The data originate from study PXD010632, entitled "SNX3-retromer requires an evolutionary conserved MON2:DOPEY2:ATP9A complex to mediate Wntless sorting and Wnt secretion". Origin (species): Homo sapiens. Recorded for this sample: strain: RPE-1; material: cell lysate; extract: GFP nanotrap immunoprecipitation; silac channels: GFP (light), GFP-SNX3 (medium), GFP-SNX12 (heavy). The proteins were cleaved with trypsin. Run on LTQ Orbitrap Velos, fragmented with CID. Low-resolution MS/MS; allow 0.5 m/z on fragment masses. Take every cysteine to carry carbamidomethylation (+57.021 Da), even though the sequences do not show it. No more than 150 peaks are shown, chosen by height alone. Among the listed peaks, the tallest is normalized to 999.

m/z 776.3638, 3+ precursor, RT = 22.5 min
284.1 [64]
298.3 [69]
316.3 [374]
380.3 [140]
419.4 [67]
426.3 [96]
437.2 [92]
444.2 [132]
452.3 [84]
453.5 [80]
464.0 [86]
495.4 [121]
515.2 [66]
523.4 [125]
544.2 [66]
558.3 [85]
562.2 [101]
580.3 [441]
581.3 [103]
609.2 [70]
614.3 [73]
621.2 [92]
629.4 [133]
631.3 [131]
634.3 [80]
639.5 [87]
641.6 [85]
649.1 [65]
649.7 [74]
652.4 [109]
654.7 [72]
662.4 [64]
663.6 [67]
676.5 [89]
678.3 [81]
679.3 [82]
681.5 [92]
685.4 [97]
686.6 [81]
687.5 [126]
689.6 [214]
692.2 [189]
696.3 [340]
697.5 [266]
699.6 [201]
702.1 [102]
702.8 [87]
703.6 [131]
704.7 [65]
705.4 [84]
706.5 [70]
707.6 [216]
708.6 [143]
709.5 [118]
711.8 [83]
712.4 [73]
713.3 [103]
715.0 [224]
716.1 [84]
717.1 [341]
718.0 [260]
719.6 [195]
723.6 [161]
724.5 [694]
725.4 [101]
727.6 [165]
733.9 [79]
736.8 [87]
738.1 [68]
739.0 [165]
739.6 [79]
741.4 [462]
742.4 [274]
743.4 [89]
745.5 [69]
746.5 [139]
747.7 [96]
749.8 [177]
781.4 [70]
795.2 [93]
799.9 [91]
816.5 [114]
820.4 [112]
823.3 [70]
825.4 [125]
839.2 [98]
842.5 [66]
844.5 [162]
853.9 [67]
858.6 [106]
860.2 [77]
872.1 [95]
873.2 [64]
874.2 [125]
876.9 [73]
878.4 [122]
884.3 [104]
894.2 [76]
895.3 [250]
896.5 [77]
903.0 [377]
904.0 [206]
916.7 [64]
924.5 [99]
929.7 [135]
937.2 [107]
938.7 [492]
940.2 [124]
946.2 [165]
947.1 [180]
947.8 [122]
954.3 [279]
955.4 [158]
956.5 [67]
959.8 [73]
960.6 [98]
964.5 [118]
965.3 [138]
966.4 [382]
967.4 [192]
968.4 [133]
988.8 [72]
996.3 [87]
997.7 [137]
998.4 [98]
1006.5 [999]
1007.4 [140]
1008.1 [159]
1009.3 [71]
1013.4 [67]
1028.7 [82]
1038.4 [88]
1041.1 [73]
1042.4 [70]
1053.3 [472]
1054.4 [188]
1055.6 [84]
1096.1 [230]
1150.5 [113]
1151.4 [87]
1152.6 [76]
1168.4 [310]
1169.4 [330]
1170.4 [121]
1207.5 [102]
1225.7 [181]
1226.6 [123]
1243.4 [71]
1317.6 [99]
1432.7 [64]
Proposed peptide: K(+8.01)GAGDGSDEEVDGK(+8.01)ADGAEAK(+8.01)PAE, probability 0.99
PTMs: a heavy SILAC label on K1, a heavy SILAC label on K14 and a heavy SILAC label on K21
Elemental formula: C74[13C]18H147N21[15N]6O42
Matched intensity: 33%
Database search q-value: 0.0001
Taxon: Homo sapiens
Measured neutral mass: 2326.070 Da
Order not shown by the fragments: G2-D5, G6-D8, G13-K14, D16-A18, P22-E24
Peak labels: 1006.5 b(21)^2+, 938.7 b(20)^2+, 1053.3 b(11), 580.3 y(12)^2+, 966.4 y(10), 903.0 b(19)^2+, 316.3 y(3), 717.1 b(15)^2+, 696.3 b(8), 1168.4 b(12), 954.3 b(10), 895.3 y(9), 1096.1 y(23)^2+, 967.4 y(10) isotope, 1054.4 b(11) isotope, 946.2 y(19)^2+, 955.4 b(10) isotope, 687.5 y(14)^2+, 523.4 y(5), 825.4 b(9), 816.5 y(16)^2+, 652.4 y(6), 681.5 b(14)^2+, 437.2 b(5), 452.3 y(4), 678.3 b(8)-H2O or y(14)-H2O^2+, 634.3 y(6)-H2O, 896.5 y(9) isotope, 1432.7 b(15)